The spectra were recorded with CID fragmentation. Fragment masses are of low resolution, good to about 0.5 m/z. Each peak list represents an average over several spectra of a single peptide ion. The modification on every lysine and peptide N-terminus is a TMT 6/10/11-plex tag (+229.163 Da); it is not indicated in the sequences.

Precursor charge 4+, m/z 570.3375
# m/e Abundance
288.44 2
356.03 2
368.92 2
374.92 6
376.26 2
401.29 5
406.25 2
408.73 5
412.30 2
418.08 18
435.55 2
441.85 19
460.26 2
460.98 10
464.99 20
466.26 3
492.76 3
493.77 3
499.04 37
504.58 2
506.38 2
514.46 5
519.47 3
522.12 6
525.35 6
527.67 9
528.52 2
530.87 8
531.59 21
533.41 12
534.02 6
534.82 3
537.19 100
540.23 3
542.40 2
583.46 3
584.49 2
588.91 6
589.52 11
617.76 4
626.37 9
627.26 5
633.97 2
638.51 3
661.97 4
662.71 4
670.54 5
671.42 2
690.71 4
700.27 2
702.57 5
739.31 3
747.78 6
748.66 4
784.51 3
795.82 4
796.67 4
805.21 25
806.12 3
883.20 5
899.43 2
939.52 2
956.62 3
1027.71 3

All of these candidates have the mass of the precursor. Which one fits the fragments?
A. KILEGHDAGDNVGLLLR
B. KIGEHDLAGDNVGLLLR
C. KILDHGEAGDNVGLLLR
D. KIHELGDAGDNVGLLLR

KILDHGEAGDNVGLLLR, candidate C. The b and y ions that match come to 23 for A, 24 for B, 27 for C and 24 for D.

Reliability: 99%
Peaks accounted for: b(11)+++ at 537.19, b(10)+++ at 499.04, b(11)++ at 805.21, b(4)++ at 464.99, b(5)++ at 533.41, b(9)+++ at 460.98, b(7)++ at 626.37, y(3)+ at 401.29, y(6)+ at 670.54, b(13)++ at 883.20, b(8)++ at 661.97, y(9)+ at 956.62, y(7)+ at 784.51, y(10)+ at 1027.71, y(6)+ isotope at 671.42